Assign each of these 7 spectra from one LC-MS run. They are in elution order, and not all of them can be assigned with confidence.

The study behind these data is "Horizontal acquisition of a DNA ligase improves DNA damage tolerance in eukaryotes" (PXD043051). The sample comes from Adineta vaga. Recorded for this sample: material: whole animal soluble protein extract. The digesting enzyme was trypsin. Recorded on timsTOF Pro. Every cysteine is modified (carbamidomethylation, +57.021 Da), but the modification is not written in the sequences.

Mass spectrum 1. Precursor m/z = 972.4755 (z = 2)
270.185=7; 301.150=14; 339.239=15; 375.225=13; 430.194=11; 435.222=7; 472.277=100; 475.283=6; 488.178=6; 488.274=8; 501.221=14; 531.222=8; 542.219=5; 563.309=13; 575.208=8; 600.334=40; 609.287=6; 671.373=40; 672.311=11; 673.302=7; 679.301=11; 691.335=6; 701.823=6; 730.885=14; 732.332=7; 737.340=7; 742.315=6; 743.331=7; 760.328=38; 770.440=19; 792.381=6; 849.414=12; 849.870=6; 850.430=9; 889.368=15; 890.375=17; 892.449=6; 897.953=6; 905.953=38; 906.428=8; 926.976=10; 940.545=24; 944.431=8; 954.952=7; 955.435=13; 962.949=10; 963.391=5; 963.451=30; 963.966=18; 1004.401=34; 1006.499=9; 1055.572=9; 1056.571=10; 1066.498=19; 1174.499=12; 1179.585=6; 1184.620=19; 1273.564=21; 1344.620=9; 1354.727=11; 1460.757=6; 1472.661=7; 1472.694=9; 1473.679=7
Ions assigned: 375.225 is y3, 472.277 is y4, 600.334 is y6, 671.373 is y7, 770.440 is y8, 940.545 is y10, 1055.572 is y11, 1184.620 is y12, 1354.727 is y14, 301.150 is b3, 430.194 is b4, 760.328 is b7, 889.368 is b8, 1004.401 is b9, 531.222 is b10^2, 1174.499 is b11, 1273.564 is b12, 1344.620 is b13, 1472.661 is b15, 849.414 is b17^2, 905.953 is b18^2, 742.315 is b7-H2O, 732.332 is a7, 963.451 is parent-H2O^2, 963.966 is parent-NH3^2, 339.239 is internal PKL, 890.375 is b8+i, 1056.571 is y11+i
Best match: GKDECGIEDGIVAGAPKLN[+0.9840] (prob. 99%)
PTMs: deamidation on N19 | Precursor error: +3.0 ppm | Explained intensity: 66% | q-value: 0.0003 | Neutral mass: 1942.936 Da | Order not fixed by the main ion series: G1-D3, G6-I7, G14-A15

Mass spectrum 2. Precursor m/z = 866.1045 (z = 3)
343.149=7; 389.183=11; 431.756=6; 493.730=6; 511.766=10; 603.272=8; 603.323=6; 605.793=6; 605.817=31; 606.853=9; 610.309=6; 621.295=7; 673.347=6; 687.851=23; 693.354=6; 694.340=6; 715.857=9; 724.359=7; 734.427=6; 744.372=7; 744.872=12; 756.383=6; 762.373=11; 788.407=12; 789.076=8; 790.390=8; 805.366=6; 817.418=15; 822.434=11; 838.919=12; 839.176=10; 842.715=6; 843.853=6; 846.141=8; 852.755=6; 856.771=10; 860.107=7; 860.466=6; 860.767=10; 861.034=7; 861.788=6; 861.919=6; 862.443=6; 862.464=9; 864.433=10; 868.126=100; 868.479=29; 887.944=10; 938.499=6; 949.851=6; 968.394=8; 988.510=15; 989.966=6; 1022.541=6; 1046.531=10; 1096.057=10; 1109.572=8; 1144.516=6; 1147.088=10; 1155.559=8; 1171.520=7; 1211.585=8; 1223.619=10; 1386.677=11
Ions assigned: none
Best match: no reliable match
Neutral mass: 2595.292 Da

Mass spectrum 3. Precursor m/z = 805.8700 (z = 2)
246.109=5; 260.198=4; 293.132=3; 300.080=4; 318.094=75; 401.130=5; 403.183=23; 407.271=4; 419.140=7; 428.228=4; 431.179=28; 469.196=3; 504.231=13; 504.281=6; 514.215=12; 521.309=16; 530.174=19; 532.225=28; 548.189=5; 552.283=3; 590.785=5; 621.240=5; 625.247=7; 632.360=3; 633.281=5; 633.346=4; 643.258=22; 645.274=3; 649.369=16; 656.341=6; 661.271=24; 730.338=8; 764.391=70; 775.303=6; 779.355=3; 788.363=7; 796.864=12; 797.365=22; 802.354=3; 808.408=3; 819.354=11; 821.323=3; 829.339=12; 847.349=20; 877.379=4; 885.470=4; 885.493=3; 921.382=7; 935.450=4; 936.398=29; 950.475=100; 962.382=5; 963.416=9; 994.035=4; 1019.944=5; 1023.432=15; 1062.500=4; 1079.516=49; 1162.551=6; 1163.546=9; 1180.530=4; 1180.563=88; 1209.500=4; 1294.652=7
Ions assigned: none
Best match: unassigned
Neutral mass: 1609.725 Da

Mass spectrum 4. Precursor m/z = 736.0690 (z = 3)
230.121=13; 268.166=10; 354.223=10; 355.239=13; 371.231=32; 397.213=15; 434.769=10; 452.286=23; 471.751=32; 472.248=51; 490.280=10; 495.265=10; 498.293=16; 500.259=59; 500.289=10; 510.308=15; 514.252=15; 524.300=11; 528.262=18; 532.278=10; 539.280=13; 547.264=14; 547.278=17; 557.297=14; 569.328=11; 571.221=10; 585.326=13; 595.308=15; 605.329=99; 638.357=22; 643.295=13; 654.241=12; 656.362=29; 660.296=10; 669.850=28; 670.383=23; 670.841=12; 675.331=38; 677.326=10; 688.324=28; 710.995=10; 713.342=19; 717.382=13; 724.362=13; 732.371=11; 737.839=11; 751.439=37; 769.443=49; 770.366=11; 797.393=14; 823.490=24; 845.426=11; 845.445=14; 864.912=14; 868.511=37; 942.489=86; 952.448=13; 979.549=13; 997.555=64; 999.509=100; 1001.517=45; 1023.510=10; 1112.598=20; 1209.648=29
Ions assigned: none
Best match: no reliable match
Neutral mass: 2205.185 Da

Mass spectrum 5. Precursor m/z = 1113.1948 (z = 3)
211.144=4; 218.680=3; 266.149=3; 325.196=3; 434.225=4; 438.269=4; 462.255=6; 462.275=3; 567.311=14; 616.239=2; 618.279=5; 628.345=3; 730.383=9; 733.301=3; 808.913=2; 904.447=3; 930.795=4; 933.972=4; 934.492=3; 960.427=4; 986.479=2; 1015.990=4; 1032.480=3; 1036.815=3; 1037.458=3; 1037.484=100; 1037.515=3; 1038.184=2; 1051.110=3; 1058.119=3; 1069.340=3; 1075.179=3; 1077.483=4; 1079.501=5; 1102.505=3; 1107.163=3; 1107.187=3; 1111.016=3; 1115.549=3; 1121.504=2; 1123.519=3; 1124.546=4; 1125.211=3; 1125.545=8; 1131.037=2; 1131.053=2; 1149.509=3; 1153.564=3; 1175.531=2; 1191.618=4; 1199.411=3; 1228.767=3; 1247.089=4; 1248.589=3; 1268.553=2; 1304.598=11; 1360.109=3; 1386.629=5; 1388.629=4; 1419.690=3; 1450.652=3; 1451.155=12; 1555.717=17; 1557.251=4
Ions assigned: none
Best match: no reliable match
Neutral mass: 3336.563 Da

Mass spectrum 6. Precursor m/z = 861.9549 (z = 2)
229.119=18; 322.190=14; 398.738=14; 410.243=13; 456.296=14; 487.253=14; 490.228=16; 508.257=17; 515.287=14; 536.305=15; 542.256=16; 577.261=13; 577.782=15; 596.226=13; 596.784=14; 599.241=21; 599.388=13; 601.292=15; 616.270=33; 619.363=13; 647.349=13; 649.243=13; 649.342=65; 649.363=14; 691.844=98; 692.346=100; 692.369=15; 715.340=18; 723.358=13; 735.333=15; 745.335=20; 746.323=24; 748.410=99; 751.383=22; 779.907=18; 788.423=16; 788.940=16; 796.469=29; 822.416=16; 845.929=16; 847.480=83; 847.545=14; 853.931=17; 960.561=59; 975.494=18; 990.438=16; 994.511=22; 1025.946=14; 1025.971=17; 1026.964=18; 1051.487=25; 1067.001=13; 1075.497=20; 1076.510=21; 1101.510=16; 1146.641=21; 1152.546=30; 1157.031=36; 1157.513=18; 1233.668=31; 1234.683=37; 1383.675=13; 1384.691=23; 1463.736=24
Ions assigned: 322.190 is y2, 649.342 is y5, 748.410 is y6, 847.480 is y7, 960.561 is y8, 1146.641 is y9, 1233.668 is y10, 788.423 is y13^2, 490.228 is b4, 577.261 is b5, 975.494 is b8, 723.358 is y12-NH3^2, 779.907 is y13-NH3^2, 745.335 is b6-H2O, 746.323 is b6-NH3, 1384.691 is b12-NH3
Best match: FIN[+0.9840]NSWLVVNNVFR (prob. 50%) / FINN[+0.9840]SWLVVNNVFR (prob. 45%)
Neutral mass: 1721.895 Da

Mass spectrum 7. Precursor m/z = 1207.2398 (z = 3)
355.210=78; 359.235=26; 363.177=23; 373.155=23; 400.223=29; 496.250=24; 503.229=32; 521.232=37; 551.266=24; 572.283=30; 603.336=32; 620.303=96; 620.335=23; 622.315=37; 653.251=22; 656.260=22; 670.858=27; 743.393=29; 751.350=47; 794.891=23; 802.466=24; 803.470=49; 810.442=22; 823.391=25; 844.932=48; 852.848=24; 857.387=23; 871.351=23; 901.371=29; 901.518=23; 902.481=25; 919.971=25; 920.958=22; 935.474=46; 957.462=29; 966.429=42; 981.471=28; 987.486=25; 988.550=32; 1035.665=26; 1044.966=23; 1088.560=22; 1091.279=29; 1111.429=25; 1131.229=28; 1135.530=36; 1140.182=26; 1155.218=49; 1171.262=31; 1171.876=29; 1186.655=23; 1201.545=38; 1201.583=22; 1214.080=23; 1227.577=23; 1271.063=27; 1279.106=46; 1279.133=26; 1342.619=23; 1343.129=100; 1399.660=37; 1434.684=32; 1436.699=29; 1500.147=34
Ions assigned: 355.210 is y3, 794.891 is y14^2, 1214.080 is y21^2, 1342.619 is y23^2, 1434.684 is y25^2, 521.232 is b5, 620.303 is b6, 751.350 is b7, 935.474 is b9, 503.229 is b5-H2O, 1343.129 is y23^2+i
Best match: FQSSAVMALQESCESYLVGLFEDTNLCAIHAK picked at isotope +1 (prob. 25%) / FQSSAVMALQESCESYLVGLFEDTN[+0.9840]LCAIHAK (prob. 15%) / FQSSAVMALQ[+0.9840]ESCESYLVGLFEDTNLCAIHAK (prob. 10%) / another sequence or form (prob. 50%)
Neutral mass: 3618.698 Da (M+1 peak)